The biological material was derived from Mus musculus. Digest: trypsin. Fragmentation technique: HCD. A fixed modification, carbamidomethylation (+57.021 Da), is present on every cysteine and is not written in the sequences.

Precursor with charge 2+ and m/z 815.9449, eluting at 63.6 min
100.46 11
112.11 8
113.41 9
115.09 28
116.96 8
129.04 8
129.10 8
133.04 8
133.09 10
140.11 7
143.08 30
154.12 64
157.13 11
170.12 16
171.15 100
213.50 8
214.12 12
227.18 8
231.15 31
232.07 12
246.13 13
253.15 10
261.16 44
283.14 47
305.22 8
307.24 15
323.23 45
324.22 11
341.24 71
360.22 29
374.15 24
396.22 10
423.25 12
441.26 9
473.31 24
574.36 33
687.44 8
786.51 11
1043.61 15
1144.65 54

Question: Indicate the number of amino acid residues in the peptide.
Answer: Residues: 14.

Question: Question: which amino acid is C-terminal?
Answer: K, lysine.

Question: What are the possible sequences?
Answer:
* (+43.01)-VACITEQVLTLVNK [strong]

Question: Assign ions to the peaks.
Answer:
m/z 261.16: y2
m/z 360.22: y3
m/z 473.31: y4
m/z 574.36: y5
m/z 687.44: y6
m/z 786.51: y7
m/z 1043.61: y9
m/z 1144.65: y10
m/z 143.08: b1
m/z 214.12: b2
m/z 374.15: b3
m/z 129.10: y1-H2O
m/z 115.09: a1
m/z 133.04: Imm-C(cam)

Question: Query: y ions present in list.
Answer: y2, y3, y4, y5, y6, y7, y9 and y10.